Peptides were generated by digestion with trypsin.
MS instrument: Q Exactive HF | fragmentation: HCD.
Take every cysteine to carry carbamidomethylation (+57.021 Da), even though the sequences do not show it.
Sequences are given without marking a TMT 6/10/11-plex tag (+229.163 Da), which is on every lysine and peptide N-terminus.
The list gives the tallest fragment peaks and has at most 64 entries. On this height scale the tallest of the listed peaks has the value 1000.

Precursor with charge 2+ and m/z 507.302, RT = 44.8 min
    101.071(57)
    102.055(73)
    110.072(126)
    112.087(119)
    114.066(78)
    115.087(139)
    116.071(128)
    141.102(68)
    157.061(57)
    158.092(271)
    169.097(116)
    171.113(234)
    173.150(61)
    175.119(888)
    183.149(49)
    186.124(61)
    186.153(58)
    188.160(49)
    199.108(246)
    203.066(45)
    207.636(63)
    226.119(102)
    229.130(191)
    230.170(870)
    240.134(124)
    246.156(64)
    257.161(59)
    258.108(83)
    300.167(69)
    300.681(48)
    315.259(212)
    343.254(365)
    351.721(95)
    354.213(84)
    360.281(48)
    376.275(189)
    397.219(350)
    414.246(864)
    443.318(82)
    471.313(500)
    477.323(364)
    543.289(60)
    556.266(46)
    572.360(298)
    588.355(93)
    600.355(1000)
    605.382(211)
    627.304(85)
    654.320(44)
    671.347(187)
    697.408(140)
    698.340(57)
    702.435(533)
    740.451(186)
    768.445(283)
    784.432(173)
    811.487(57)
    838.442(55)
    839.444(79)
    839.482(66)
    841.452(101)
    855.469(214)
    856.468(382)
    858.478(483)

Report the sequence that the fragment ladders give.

The precursor's neutral mass is 1012.589 Da, given m/z 507.302 and charge 2+.

y ions, from the C-terminus, starting at water plus a proton (19.018):
y1 175.119: +156.101 = R
y2 246.156: +71.037 = A
y4 414.246: +168.090 = a gap that could be A + P
y5 543.289: +129.043 = E
y6 671.347: +128.058 = Q
Final y -> MH+: 342.25 = L/I with the terminal +229.16

Take a proton (1.007) as the start and read the b series from the N-terminus:
b1 343.254: +342.247 = L/I with the terminal +229.16
b2 471.313: +128.059 = Q
b3 600.355: +129.042 = E
b4 697.408: +97.053 = P
b5 768.445: +71.037 = A
b6 839.482: +71.037 = A
Step from the final b ion to the whole peptide (MH+ - H2O): 156.10 = R

Match = LQEPAAR, mass (calc.) = 1012.587 Da. Caveat: nothing in these steps tells L from I.

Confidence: 99%
Marked peaks: 101.071 is immonium Q, 102.055 is immonium E, 112.087 is immonium R-NH3, 141.102 is int. PA-CO, 158.092 is y1-NH3, 169.097 is int. PA, 175.119 is y1, 229.130 is y2-NH3, 230.170 is whole tag, 240.134 is int. PAA, 246.156 is y2, 258.108 is int. QE, 300.167 is y3-NH3, 315.259 is a1, 343.254 is b1, 397.219 is y4-NH3, 414.246 is y4, 443.318 is a2, 471.313 is b2, 543.289 is y5, 572.360 is a3, 600.355 is b3, 654.320 is y6-NH3, 671.347 is y6, 697.408 is b4, 740.451 is a5, 768.445 is b5, 811.487 is a6, 839.482 is b6